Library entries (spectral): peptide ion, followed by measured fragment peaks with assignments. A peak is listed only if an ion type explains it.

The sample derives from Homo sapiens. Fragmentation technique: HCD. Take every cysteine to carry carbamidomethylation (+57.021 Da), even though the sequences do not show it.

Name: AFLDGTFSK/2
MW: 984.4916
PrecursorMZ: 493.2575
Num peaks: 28
120.082 999 imm(F)
129.103 86 y(1)-H2O
130.087 43 y(1)-NH3
147.114 61 y(1)
191.119 992 a(2)
201.124 42 internal LD-CO
207.114 45 internal FS-CO
216.136 23 y(2)-H2O
219.114 384 b(2)
229.120 24 internal LD
233.166 91 internal FL-CO
234.147 163 y(2)
235.109 11 internal FS
249.126 11 internal TF
256.094 42 internal DGT-H2O
261.162 17 internal FL
274.105 52 internal DGT
332.200 11 b(3)
381.215 124 y(3)
387.189 13 internal LDGT
482.265 43 y(4)
521.272 52 y(5)-H2O
539.286 349 y(5)
636.301 56 y(6)-H2O
654.313 608 y(6)
749.385 61 y(7)-H2O
767.398 731 y(7)
914.461 30 y(8)
Probability: 0.99

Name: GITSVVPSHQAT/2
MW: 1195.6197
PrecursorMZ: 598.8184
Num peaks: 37
110.072 74 imm(H)
143.118 371 a(2)
161.093 39 internal TS-CO
171.077 75 internal TS-H2O
171.113 242 b(2)
187.108 34 internal SV
189.088 56 internal TS
199.145 30 internal VV
254.151 45 b(3)-H2O
266.125 83 internal HQ
270.145 209 internal TSV-H2O
272.161 147 b(3)
288.156 99 internal TSV
301.151 50 y(3)-H2O
304.141 55 internal PSH-H2O
319.160 32 y(3)
322.151 84 internal PSH
337.161 31 internal HQA
341.183 182 b(4)-H2O
359.193 37 b(4)
387.224 35 internal TSVV
430.267 71 a(5)
440.251 200 b(5)-H2O
450.210 207 internal PSHQ
456.221 180 y(4)
458.264 67 b(5)
521.246 286 internal PSHQA
539.322 65 b(6)-H2O
543.252 59 y(5)
622.297 97 y(6)-H2O
640.306 999 y(6)
721.363 33 y(7)-H2O
739.374 564 y(7)
838.445 88 y(8)
907.468 34 y(9)-H2O
925.475 130 y(9)
1026.524 89 y(10)
Probability: 0.99

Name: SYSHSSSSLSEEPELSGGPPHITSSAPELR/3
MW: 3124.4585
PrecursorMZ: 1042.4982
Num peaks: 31
110.071 591 imm(H)
175.119 397 y(1)
225.098 386 internal SH
288.203 713 y(2)
457.183 155 b(4)-H2O
459.699 167 b(9)-H2O 2+
475.193 373 b(4)
514.297 498 y(4)
562.224 449 b(5)
649.252 264 b(6)
652.849 999 y(12) 2+
759.394 288 y(7)
805.307 289 b(8)-H2O
823.316 344 b(8)
860.446 971 y(8)
918.392 292 b(9)-H2O
922.964 297 y(18) 2+
973.519 353 y(9)
1095.520 341 y(21) 2+
1133.498 241 b(22) 2+
1152.062 219 y(22) 2+
1207.629 456 y(11)
1263.499 257 b(12)-H2O
1281.502 294 b(12)
1282.510 353 b(12) isotope
1304.671 556 y(12)
1317.625 216 y(26)-NH3 2+
1326.117 292 y(26) 2+
1361.689 294 y(13)
1418.708 319 y(14)
1505.743 298 y(15)
Probability: 0.99

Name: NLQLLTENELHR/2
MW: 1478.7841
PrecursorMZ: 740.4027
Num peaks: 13
175.120 607 y(1)
200.140 559 a(2)
228.137 120 b(2)
242.150 122 internal LQ
339.168 157 b(3)-NH3
356.195 669 b(3)
425.266 135 y(3)
469.280 218 b(4)
668.354 284 y(5)
797.397 245 y(6)
898.443 999 y(7)
1011.527 754 y(8)
1124.613 197 y(9)
Probability: 0.99